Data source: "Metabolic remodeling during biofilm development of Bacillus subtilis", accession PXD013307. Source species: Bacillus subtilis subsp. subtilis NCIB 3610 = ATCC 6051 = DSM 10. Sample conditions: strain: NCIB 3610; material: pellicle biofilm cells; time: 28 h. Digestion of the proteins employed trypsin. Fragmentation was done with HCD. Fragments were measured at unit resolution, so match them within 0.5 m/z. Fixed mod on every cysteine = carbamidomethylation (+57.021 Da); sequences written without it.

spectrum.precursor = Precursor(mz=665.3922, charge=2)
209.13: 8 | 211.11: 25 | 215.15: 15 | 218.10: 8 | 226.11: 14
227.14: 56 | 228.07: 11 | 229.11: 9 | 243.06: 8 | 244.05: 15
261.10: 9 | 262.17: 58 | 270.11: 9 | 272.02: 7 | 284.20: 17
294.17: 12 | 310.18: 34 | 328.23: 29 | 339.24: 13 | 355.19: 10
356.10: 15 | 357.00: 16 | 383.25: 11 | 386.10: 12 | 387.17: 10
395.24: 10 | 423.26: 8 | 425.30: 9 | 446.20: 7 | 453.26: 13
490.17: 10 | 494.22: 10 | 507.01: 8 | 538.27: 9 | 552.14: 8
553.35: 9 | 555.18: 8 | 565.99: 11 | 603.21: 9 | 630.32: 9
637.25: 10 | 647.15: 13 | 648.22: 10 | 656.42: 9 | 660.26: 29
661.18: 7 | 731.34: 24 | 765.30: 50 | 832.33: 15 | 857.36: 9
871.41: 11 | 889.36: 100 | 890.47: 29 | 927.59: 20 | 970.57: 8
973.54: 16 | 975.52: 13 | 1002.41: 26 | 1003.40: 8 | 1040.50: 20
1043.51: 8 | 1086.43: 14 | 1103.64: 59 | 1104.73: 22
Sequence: LITIGTAGILDSR, probability 0.99
PTMs: none | Molecular formula: C58H104N16O19 | Error: +2.6 ppm | Matched intensity: 51% | Bonds covered: 9 of 12 | Source protein: Uncharacterized protein YheG (yheG, O07548) | Position in protein: 98-110 | Precursor neutral mass: 1328.770 Da | Order not shown by the fragments: L10-D11, S12-R13
Interpreted peaks:
mz,ion
209.13,b2-H2O
227.14,b2
244.05,y2-H2O
262.17,y2
310.18,b3-H2O
328.23,b3
423.26,b4-H2O
490.17,y4
603.21,y5
656.42,parent-H2O++
660.26,y6
661.18,y6 isotope
731.34,y7
832.33,y8
871.41,y9-H2O
889.36,y9
890.47,y9 isotope
1002.41,y10
1003.40,y10 isotope
1103.64,y11
1104.73,y11 isotope